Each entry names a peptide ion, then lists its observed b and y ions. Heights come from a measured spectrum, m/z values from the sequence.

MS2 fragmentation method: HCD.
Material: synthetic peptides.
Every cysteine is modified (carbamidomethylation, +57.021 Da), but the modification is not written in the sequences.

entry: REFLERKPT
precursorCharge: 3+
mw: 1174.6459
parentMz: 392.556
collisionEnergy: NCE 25
ms2:
  - [120.066, 3, "y(1)"]
  - [217.118, 16, "y(2)"]
  - [251.161, 11, "y(4)++"]
  - [286.151, 12, "b(2)"]
  - [315.682, 1, "y(5)++"]
  - [345.213, 2, "y(3)"]
  - [372.224, 62, "y(6)++"]
  - [416.227, 9, "b(6)++"]
  - [433.219, 46, "b(3)"]
  - [445.758, 4, "y(7)++"]
  - [480.275, 100, "b(7)++"]
  - [501.314, 4, "y(4)"]
  - [510.280, 2, "y(8)++"]
  - [528.801, 4, "b(8)++"]
  - [546.303, 10, "b(4)"]
  - [630.357, 12, "y(5)"]
  - [675.346, 8, "b(5)"]
  - [743.441, 2, "y(6)"]
  - [890.509, 1, "y(7)"]

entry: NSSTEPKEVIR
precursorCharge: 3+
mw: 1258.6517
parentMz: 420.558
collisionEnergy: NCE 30
ms2:
  - [175.119, 17, "y(1)"]
  - [202.082, 9, "b(2)"]
  - [288.203, 10, "y(2)"]
  - [322.708, 5, "y(5)++"]
  - [371.235, 100, "y(6)++"]
  - [387.271, 18, "y(3)"]
  - [435.756, 3, "y(7)++"]
  - [486.280, 20, "y(8)++"]
  - [516.314, 39, "y(4)"]
  - [529.796, 27, "y(9)++"]
  - [573.312, 23, "y(10)++"]
  - [644.409, 12, "y(5)"]
  - [741.462, 57, "y(6)"]
  - [870.504, 6, "y(7)"]
  - [971.552, 1, "y(8)"]

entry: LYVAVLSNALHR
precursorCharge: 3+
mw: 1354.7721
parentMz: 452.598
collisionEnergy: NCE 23
ms2:
  - [156.593, 1, "y(2)++"]
  - [175.119, 3, "y(1)"]
  - [213.135, 1, "y(3)++"]
  - [248.653, 1, "y(4)++"]
  - [277.155, 39, "b(2)"]
  - [305.675, 1, "y(5)++"]
  - [312.178, 4, "y(2)"]
  - [349.191, 4, "y(6)++"]
  - [376.223, 5, "b(3)"]
  - [405.733, 13, "y(7)++"]
  - [425.262, 4, "y(3)"]
  - [447.260, 3, "b(4)"]
  - [455.267, 20, "y(8)++"]
  - [490.785, 44, "y(9)++"]
  - [496.299, 3, "y(4)"]
  - [540.320, 100, "y(10)++"]
  - [546.329, 2, "b(5)"]
  - [610.342, 4, "y(5)"]
  - [621.851, 20, "y(11)++"]
  - [659.413, 1, "b(6)"]
  - [697.374, 9, "y(6)"]
  - [746.445, 1, "b(7)"]
  - [810.458, 7, "y(7)"]
  - [909.526, 2, "y(8)"]
  - [931.525, 1, "b(9)"]
  - [980.564, 1, "y(9)"]

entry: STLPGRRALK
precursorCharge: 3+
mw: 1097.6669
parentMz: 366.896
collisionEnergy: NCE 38
ms2:
  - [147.113, 53, "y(1)"]
  - [189.087, 23, "b(2)"]
  - [399.259, 100, "y(7)++"]
  - [455.801, 43, "y(8)++"]
  - [487.335, 6, "y(4)"]
  - [506.325, 25, "y(9)++"]
  - [700.458, 9, "y(6)"]
  - [797.510, 12, "y(7)"]

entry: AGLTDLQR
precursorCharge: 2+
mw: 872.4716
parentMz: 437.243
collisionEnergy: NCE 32
ms2:
  - [129.066, 8, "b(2)"]
  - [175.119, 20, "y(1)"]
  - [242.150, 7, "b(3)"]
  - [303.178, 27, "y(2)"]
  - [316.672, 1, "y(5)++"]
  - [343.198, 2, "b(4)"]
  - [416.262, 39, "y(3)"]
  - [458.225, 1, "b(5)"]
  - [531.289, 42, "y(4)"]
  - [571.309, 1, "b(6)"]
  - [632.336, 100, "y(5)"]
  - [745.420, 12, "y(6)"]
  - [802.442, 20, "y(7)"]